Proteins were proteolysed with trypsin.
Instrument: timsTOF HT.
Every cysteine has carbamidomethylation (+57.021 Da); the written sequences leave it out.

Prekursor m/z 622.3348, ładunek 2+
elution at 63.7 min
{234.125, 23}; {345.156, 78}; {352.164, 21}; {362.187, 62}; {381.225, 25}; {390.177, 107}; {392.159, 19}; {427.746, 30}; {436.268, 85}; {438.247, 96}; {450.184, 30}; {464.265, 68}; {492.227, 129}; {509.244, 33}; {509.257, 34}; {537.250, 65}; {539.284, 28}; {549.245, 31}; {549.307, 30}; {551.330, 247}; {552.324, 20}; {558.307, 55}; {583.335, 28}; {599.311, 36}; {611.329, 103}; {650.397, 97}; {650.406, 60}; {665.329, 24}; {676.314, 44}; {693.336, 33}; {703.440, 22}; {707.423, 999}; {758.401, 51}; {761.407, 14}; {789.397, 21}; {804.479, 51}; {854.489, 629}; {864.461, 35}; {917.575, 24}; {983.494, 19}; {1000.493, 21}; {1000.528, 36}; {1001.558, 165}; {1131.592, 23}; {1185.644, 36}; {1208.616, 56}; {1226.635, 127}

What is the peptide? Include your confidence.
GANFFGVLGHPK [very strong, 99%]

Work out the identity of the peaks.
y3 381.23
y4 438.25
y5 551.33
y6 650.40
y7 707.42
y8 854.49
y8(2+) 427.75
y9 1001.56
y10(2+) 558.31
b4 390.18
b5 537.25
b7 693.34
b10 1000.49
b7-17 676.31
b8-17 789.40
internal FFG 352.16

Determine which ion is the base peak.
At m/z 707.423: y7, corresponding to the last 7 residues (GVLGHPK), charge 1+.

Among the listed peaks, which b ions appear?
b4, b5, b7 and b10.